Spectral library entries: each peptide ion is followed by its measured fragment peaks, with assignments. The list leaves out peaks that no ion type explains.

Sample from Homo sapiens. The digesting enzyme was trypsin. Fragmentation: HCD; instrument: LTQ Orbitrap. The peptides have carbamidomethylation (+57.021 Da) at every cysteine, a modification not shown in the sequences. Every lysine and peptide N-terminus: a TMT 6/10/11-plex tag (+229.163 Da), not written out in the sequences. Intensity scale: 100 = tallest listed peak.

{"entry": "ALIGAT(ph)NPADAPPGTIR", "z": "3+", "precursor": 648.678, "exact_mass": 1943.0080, "mz": [175.119,230.171,284.124,320.693,414.292,527.376,543.324,584.396,640.376,655.434,711.415,738.471,826.441,852.514,950.491], "rel_int": [18,18,26,19,53,47,33,58,100,22,53,34,48,57,15], "assignment": ["y(1)","tag ion","int. PAD","y(6) 2+","b(2)","b(3)","y(5)","b(4)","y(6)","b(5)","y(7)","b(6)-H3PO4","y(8)","b(7)-H3PO4","b(7)"]}
P(correct): 0.99